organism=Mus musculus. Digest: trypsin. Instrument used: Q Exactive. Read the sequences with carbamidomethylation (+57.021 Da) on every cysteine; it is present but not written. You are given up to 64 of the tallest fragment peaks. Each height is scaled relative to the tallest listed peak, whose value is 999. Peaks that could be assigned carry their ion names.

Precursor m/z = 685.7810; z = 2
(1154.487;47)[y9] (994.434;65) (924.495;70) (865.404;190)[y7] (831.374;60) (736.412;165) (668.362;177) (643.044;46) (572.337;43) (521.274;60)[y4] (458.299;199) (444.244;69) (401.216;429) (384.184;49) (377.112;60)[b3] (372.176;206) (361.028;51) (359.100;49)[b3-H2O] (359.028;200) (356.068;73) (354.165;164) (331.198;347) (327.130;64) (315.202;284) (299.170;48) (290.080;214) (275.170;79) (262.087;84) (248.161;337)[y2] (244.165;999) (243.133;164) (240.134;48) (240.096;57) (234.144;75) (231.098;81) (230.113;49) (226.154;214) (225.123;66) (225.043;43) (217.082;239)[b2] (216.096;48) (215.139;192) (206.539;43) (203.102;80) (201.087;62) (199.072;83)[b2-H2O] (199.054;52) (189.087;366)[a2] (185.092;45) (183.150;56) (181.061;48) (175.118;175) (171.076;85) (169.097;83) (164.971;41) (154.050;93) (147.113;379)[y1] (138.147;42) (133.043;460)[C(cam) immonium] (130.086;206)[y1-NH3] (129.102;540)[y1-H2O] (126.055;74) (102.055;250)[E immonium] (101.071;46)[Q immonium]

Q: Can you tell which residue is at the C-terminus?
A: K, lysine.

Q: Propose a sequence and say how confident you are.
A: SECESQECITK
Posterior probability: 0.99
Close rivals: none in contention

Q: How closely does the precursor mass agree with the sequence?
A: Since the calculated m/z is 685.7818, the error works out to -1.1 ppm.

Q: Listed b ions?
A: b2 and b3.